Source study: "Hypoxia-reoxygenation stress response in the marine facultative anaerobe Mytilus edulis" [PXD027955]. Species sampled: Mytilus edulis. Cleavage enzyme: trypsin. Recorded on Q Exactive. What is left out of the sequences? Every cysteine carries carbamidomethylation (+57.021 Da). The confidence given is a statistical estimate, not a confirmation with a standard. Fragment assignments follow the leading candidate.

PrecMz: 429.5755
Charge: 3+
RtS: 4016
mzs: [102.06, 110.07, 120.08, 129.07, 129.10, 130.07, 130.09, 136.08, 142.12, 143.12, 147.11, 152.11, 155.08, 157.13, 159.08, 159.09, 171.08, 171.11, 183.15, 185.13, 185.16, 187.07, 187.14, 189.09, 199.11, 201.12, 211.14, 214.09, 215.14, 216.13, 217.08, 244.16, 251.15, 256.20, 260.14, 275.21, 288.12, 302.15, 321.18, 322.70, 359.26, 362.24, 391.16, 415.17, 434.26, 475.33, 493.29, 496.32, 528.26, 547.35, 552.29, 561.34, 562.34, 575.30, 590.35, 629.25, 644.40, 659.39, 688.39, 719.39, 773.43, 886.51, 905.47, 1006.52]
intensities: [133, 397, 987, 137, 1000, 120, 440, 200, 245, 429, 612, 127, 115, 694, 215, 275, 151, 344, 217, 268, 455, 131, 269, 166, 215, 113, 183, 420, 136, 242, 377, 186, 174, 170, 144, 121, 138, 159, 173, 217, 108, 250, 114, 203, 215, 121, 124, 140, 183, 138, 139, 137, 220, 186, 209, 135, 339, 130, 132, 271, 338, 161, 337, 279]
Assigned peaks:
imm H: 110.07
y1-H2O: 129.10
y1-NH3: 130.09
imm Y: 136.08
y1: 147.11
a2: 187.14
b2: 215.14
y3: 359.26
y4: 496.32
y5: 659.39
y6: 773.43
y7: 886.51
Match: LTDALNYHLVK
Assignment confidence: 99%
Mods: none
Molecular formula: C59H95N15O17
Monoisotopic mass: 1285.7030 Da
Mass error: +1.3 ppm
Backbone bonds with an ion: 7 of 10
Protein match: TGFBI (MEDL_9924, A0A8S3QHE4)